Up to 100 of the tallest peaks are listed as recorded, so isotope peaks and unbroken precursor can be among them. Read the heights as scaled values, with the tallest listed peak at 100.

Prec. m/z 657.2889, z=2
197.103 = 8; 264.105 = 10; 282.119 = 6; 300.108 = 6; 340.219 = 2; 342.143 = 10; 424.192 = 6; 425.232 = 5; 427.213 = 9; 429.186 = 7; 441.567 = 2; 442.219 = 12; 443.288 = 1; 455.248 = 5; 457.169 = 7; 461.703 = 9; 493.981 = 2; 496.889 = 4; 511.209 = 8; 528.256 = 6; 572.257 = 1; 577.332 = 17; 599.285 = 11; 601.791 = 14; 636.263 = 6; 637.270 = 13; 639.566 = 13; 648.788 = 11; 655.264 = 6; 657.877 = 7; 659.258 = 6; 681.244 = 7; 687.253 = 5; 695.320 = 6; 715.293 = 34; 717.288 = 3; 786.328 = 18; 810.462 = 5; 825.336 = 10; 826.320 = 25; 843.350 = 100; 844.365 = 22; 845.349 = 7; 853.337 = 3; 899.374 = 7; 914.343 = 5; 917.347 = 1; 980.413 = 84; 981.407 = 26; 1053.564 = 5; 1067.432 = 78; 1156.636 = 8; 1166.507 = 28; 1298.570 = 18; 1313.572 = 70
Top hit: FVSHGAGEHC(cam)GR - confident
PTMs: carbamidomethylation on C10; Formula: C54H80N20O17S; Calculated monoisotopic mass: 1312.5731 Da; Precursor mass error: -7.5 ppm; Matched intensity: 61%; Bonds covered: 7 of 11; Neutral mass: 1312.563 Da; Termini: one end was not made by the enzyme
Assigned peaks: internal-SHG 282.119 | b9++ 461.703 | b5 528.256 | b6 599.285 | precursor-NH3++ 648.788 | y6 715.293 | y7 786.328 | y8-H2O 825.336 | y8-NH3 826.320 | y8 843.350 | y9 980.413 | y10 1067.432 | y11 1166.507 | precursor 1313.572

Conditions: Derived from Mus musculus. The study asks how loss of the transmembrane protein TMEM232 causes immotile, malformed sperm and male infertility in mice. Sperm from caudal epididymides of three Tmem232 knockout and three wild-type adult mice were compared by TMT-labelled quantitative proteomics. The sample: material: sperm from caudal epididymis; time: 8 weeks old; multiplexed genotypes: Tmem232 knockout and wild type. The proteins were cleaved with trypsin. Mass spectrometer: timsTOF Pro. These are deconvoluted peaks, so an ion of higher charge, the precursor included, can appear at its 1+ m/z.